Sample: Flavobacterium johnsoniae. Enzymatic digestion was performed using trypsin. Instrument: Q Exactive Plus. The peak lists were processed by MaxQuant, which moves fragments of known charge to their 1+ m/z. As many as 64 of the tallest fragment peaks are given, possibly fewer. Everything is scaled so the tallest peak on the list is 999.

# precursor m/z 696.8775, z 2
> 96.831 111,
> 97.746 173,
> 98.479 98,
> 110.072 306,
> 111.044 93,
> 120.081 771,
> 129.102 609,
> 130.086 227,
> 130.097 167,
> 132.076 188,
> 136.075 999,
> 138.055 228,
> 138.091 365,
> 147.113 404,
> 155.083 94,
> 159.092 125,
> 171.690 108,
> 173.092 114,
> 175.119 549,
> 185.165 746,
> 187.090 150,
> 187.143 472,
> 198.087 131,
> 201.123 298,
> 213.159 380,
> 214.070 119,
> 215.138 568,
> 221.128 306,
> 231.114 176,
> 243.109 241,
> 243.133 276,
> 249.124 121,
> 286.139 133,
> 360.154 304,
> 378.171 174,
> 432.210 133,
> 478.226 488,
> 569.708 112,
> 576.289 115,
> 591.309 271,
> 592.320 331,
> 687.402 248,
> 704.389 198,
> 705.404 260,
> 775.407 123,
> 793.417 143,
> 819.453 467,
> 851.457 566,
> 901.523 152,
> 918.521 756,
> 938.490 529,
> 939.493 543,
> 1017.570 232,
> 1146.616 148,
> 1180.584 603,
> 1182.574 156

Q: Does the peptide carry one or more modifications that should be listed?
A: No, none.

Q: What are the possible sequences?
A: IVNQSFLITSDR
Probability correct: 99%

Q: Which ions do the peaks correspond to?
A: {"120.081": "immonium F", "175.119": "y1", "185.165": "a2", "213.159": "b2", "360.154": "y3-NH3", "478.226": "y4", "591.309": "y5", "704.389": "y6", "851.457": "y7", "938.490": "y8", "939.493": "y8 iso1", "1180.584": "y10"}

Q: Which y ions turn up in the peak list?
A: y1, y4, y5, y6, y7, y8 and y10.